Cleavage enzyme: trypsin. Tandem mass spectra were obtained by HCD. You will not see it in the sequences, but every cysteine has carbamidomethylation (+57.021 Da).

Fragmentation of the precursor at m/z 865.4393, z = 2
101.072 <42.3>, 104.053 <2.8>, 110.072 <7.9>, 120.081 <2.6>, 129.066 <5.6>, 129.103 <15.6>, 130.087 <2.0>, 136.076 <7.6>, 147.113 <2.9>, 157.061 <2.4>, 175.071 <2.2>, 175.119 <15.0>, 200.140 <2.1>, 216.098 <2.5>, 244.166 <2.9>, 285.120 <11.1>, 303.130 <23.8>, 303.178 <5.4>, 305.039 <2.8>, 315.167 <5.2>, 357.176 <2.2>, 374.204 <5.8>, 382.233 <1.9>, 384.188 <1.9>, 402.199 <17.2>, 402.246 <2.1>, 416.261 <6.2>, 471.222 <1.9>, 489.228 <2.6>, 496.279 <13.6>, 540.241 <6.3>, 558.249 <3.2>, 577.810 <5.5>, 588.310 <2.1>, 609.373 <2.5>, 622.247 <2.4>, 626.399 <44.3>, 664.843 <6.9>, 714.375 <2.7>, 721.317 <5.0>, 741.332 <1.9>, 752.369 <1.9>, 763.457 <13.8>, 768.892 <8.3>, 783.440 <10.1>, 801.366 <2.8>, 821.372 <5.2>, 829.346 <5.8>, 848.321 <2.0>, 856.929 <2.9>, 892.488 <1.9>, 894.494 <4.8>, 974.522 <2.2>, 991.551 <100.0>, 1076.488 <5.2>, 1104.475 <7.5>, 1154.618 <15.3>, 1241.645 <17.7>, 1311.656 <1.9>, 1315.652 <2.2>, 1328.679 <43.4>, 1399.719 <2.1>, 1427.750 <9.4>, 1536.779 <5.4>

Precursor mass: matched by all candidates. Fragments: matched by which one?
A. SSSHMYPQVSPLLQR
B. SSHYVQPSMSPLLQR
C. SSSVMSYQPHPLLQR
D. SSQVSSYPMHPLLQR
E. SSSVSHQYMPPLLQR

Result: D, SSQVSSYPMHPLLQR.

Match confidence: 99%
Fragment assignments: 101.072 imm(Q), 104.053 imm(M), 110.072 imm(H), 136.076 imm(Y), 157.061 b2-18, 175.071 b2, 175.119 y1, 216.098 internal-SQ, 285.120 b3-18, 303.130 b3, 303.178 y2, 315.167 internal-SQV, 374.204 a4, 384.188 b4-18, 402.199 b4, 416.261 y3, 471.222 b5-18, 489.228 b5, 496.279 y8(2+), 558.249 b6-18, 577.810 y9(2+), 609.373 y5-17, 626.399 y5, 664.843 y11(2+), 714.375 y12(2+), 721.317 b7-18, 763.457 y6, 856.929 precursor-17(2+), 894.494 y7, 974.522 y8-17, 991.551 y8, 1076.488 a10, 1104.475 b10, 1154.618 y9, 1241.645 y10, 1311.656 y11-17, 1328.679 y11, 1427.750 y12